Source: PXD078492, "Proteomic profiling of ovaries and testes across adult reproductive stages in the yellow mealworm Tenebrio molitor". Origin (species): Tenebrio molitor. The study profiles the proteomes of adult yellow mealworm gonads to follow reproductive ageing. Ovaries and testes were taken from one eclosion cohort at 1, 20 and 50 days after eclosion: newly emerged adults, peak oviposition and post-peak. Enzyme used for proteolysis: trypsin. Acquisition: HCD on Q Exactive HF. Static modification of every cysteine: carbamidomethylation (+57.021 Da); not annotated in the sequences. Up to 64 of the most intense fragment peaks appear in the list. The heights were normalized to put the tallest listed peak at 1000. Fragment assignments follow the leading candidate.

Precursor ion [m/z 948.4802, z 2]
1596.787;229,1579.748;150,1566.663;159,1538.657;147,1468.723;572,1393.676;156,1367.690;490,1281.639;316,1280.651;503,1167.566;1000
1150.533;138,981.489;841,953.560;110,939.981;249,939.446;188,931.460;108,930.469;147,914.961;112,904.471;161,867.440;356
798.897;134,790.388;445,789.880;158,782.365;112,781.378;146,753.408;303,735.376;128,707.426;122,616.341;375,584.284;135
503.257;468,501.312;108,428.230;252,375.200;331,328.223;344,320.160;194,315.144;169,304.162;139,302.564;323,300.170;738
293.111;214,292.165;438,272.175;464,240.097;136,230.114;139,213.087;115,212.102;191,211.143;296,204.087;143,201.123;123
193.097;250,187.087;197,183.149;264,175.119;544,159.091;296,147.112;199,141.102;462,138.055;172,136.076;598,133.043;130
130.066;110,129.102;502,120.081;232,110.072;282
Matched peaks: 1167.566 [y9]; 981.489 [y8]; 300.170 [b2]; 1468.723 [y12]; 175.119 [y1]; 1280.651 [y10]; 1367.690 [y11]; 503.257 [y4]; 272.175 [a2]; 790.388 [y13-NH3²⁺]; 616.341 [y5]; 867.440 [y7]; 375.200 [y3]; 753.408 [y6]; 159.091 [imm. W]; 110.072 [imm. H]; 428.230 [b3]; 1596.787 [y13]; 212.102 [int(QT-H2O)]; 315.144 [int(WQ)]; 1579.748 [y13-NH3]; 304.162 [y2]; 230.114 [int(QT)]; 1150.533 [y9-NH3]; 584.284 [y9²⁺]; 798.897 [y13²⁺]; 201.123 [int(SL)]
Leading candidate: LWQTSLWNNHIQAER (0.99)
Modifications: none
Molecular formula: C85H126N26O24
Monoisotopic mass: 1894.9438 Da
Error: +1.1 ppm
Intensity explained: 55%
Cleavages seen: 13 of 14
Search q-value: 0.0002
Order taken from the database: L1-W2